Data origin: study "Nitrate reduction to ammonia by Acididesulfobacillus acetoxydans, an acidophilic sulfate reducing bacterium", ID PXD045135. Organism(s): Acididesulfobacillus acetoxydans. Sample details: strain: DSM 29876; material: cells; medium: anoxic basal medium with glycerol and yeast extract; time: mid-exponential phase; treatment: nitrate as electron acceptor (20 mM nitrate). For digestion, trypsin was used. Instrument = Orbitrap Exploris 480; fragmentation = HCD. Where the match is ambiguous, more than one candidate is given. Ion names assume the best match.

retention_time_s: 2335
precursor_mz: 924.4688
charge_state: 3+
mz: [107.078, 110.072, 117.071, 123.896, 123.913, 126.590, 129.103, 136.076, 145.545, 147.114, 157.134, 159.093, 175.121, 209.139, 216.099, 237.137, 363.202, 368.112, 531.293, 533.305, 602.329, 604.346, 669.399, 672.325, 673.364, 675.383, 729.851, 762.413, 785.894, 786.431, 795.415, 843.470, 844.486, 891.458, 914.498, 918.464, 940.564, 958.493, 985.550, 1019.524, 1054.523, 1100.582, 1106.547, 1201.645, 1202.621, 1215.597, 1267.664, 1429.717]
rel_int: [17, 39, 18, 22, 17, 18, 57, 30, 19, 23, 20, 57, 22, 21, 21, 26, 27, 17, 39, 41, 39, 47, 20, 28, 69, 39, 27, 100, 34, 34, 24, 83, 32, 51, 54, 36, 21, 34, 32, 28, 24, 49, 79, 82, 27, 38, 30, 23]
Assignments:
175.121 → y_1 +R
531.293 → y_5
602.329 → y_6 +A
673.364 → y_7 +A
843.470 → y_9 +GL
914.498 → y_10 +A
985.550 → y_11 +A
1100.582 → y_12 +D
1201.645 → y_13 +T
795.415 → b_8
958.493 → b_9 +Y
1215.597 → b_11 +WA
672.325 → b_12++ +Q
785.894 → b_14++ +NL
918.464 → parent-H2O+++
136.076 → immonium Y
159.093 → immonium W
Likeliest peptide: EGRPQGGIYWAQNLTDAAGLAAGLGER
Confidence in the match: 0.99
Calculated monoisotopic mass: 2770.3787 Da
Explained intensity: 43%
Bond coverage: 13 of 26
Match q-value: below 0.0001
Protein match: Cobalt-precorrin 6A reductase (DEACI_2578, A0A8S0XXQ9)
Location: 177-203
Protein's organism: Acididesulfobacillus acetoxydans
Precursor neutral mass: 2770.385 Da